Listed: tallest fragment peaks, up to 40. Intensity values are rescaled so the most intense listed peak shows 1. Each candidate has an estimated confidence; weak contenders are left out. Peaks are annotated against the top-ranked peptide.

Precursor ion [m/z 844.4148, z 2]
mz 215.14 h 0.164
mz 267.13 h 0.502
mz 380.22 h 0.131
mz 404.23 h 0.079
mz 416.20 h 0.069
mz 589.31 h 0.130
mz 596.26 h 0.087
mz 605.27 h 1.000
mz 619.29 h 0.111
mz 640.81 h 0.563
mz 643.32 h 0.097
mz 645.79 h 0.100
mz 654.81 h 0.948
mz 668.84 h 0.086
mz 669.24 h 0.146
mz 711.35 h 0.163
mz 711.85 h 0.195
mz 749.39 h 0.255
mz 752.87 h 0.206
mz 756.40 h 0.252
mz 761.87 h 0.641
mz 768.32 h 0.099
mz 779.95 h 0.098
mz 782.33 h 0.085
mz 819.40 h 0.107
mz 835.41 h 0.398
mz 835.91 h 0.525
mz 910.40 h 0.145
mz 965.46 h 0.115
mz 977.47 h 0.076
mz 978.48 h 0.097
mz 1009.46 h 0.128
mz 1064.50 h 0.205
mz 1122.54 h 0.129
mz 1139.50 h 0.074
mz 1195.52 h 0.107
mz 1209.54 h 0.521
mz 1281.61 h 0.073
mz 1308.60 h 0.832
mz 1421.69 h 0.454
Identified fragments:
267.13 → y2 +TF
380.22 → y3 +L
749.39 → b8
965.46 → b10 +SE
1209.54 → b12 +ED
605.27 → b12 2+
1308.60 → b13 +V
654.81 → b13 2+
1421.69 → b14 +L
711.35 → b14 2+
761.87 → b15 2+ +T
596.26 → b12-H2O 2+
645.79 → b13-H2O 2+
752.87 → b15-H2O 2+
835.41 → precursor-H2O 2+
215.14 → internal LT
711.85 → b14 2+ isotope
835.91 → precursor-H2O 2+ isotope
Leading candidate: ADIGALAHSEEDVLTF
Confidence in the match: 0.85
PTMs: none
Elemental formula: C74H114N18O27
Precursor mass error: +2.9 ppm
Bonds covered: 6 of 15
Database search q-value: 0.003
Precursor neutral mass: 1686.815 Da
Cleavage: one end was not made by the enzyme
Order not fixed by the main ion series: A1-H8, S9-E10, E11-D12

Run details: The sample material stems from Pseudomonas putida. Proteolytic enzyme: trypsin. Which instrument? Bruker Daltonics timsTOF series.